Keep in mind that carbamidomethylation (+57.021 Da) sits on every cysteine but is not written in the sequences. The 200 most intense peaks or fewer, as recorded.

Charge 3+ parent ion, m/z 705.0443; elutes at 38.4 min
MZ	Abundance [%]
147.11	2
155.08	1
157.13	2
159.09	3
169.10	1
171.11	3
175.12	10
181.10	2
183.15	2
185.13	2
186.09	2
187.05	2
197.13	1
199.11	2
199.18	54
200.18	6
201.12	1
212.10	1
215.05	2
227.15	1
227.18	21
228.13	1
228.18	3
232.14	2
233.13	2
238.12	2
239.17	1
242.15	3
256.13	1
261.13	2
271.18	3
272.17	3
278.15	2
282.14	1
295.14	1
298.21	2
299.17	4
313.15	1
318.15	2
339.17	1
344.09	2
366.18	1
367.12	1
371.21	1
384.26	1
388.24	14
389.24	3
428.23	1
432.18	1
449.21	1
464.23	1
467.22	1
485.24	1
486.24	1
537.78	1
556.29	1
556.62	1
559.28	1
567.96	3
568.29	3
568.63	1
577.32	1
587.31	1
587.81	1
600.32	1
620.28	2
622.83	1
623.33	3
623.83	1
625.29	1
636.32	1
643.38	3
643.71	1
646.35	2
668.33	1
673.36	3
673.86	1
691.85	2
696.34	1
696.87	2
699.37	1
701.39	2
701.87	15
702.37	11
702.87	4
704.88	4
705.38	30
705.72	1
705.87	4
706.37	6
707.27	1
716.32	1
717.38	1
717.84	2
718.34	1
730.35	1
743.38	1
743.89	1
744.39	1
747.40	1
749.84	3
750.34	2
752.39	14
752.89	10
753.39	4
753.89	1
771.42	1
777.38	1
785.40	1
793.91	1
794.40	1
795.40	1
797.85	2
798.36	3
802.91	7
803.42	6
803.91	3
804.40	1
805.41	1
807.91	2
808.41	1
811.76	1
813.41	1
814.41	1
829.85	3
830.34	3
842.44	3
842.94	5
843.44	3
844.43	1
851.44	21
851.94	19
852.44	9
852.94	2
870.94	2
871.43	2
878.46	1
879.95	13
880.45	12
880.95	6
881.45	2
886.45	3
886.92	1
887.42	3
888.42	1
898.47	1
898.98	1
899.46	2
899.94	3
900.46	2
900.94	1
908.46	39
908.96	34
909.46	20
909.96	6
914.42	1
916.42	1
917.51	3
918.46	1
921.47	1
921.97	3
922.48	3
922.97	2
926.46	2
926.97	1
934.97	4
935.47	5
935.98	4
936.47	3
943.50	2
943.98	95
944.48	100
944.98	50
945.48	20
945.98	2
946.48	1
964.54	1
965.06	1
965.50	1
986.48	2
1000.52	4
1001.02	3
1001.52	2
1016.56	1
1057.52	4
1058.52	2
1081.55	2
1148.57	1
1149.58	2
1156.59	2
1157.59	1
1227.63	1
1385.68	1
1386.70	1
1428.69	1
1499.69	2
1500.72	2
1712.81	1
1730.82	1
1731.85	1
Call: LIAGGPTTGTAVAVCQIDGRR - high
PTMs: only the fixed ones
Molecular formula: C88H153N29O29S
Calculated mass: 2112.1110 Da
Precursor mass error: +0.0 ppm
Explained intensity: 78%
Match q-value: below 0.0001
Protein: Pyridoxamine 5'-phosphate oxidase N-terminal domain-containing protein (FRAAL1971, Q0RPB2)
Location: 68-88
Taxon: Frankia alni
Peak assignments:
- 155.08: internal-GP
- 157.13: internal-IA-CO
- 171.11: internal-AV
- 175.12: y1
- 181.10: internal-PT-H2O
- 185.13: internal-IA
- 186.09: internal-AGG
- 199.11: internal-PT
- 199.18: a2
- 200.18: a2 isotope
- 212.10: internal-GGP
- 227.18: b2
- 228.18: b2 isotope
- 238.12: internal-GPT-H2O
- 242.15: internal-QI
- 256.13: internal-GPT
- 298.21: b3
- 299.17: internal-IAGG
- 313.15: internal-GGPT
- 371.21: y3-NH3
- 388.24: y3
- 389.24: y3 isotope
- 537.78: y9²⁺
- 587.31: y10²⁺
- 622.83: y11²⁺
- 699.37: precursor-NH3³⁺
- 701.87: y13²⁺
- 702.37: y13²⁺ isotope
- 702.87: y13²⁺ 2nd isotope
- 743.38: y14-H2O²⁺
- 743.89: y14-H2O²⁺ isotope
- 744.39: y14-H2O²⁺ 2nd isotope
- 752.39: y14²⁺
- 752.89: y14²⁺ isotope
- 753.39: y14²⁺ 2nd isotope
- 753.89: y14²⁺ 3rd isotope
- 793.91: y15-H2O²⁺
- 794.40: y15-NH3²⁺
- 802.91: y15²⁺
- 803.42: y15²⁺ isotope
- 803.91: y15²⁺ 2nd isotope
- 842.44: y16-H2O²⁺
- 842.94: y16-H2O²⁺ isotope
- 843.44: y16-H2O²⁺ 2nd isotope
- 851.44: y16²⁺
- 851.94: y16²⁺ isotope
- 852.44: y16²⁺ 2nd isotope
- 852.94: y16²⁺ 3rd isotope
- 870.94: y17-H2O²⁺
- 871.43: y17-H2O²⁺ isotope
- 879.95: y17²⁺
- 880.45: y17²⁺ isotope
- 880.95: y17²⁺ 2nd isotope
- 881.45: y17²⁺ 3rd isotope
- 887.42: y7-NH3
- 888.42: y7-NH3 isotope
- 899.46: y18-H2O²⁺
- 899.94: y18-NH3²⁺
- 908.46: y18²⁺
- 908.96: y18²⁺ isotope
- 909.46: y18²⁺ 2nd isotope
- 909.96: y18²⁺ 3rd isotope
- 934.97: y19-H2O²⁺
- 935.47: y19-NH3²⁺
- 935.98: y19-NH3²⁺ isotope
- 943.98: y19²⁺
- 944.48: y19²⁺ isotope
- 944.98: y19²⁺ 2nd isotope
- 945.48: y19²⁺ 3rd isotope
- 986.48: y8-NH3
- 1000.52: y20²⁺
- 1001.02: y20²⁺ isotope
- 1001.52: y20²⁺ 2nd isotope
- 1057.52: y9-NH3
- 1058.52: y9-NH3 isotope
- 1156.59: y10-NH3
- 1157.59: y10-NH3 isotope
- 1227.63: y11-NH3
- 1385.68: y13-NH3

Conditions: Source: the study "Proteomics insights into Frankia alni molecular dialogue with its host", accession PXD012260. The sample under study is from Frankia alni ACN14a. Recorded for this sample: strain: ACN14a. Protease used: trypsin. The peptides were measured on Q Exactive.